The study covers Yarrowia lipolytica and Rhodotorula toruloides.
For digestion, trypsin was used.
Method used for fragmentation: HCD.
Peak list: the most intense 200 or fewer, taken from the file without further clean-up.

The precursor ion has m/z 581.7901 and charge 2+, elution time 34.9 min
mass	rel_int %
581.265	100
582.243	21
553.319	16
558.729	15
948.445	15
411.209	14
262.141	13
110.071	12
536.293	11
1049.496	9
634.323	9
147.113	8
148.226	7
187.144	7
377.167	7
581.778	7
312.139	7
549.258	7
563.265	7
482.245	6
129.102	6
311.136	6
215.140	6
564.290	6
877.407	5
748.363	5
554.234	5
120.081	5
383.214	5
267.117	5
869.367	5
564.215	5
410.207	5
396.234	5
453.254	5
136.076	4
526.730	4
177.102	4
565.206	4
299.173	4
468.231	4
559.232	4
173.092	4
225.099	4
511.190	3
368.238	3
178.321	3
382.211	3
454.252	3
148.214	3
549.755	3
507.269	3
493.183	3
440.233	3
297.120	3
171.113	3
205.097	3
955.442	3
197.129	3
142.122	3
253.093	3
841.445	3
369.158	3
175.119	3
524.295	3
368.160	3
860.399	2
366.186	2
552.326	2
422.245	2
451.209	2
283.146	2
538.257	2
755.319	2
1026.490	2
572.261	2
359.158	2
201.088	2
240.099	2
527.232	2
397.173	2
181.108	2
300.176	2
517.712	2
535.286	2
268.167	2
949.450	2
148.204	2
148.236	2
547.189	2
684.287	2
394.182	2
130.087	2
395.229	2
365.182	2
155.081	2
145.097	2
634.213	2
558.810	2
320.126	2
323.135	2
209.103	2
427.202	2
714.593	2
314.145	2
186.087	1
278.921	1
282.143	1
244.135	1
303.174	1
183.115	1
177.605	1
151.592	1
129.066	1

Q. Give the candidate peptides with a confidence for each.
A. ITAENPDAGFK
Estimated probability: 99%

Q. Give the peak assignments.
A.
F immonium 120.08
y1-H2O 129.10
y1-NH3 130.09
y1 147.11
a2 187.14
b2-H2O 197.13
b2 215.14
b3-H2O 268.17
y4 422.25
y6 634.32
y7 748.36
y8 877.41
y9 948.45
y9 isotope 949.45
y10 1049.50

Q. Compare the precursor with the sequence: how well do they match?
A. The error is -0.8 ppm, given a calculated m/z of 581.7906.

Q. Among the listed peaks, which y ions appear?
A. y1, y4, y6, y7, y8, y9 and y10.

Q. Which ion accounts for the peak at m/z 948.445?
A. The signal at m/z 948.445 is annotated y9: the last 9 residues (AENPDAGFK), charge 1+.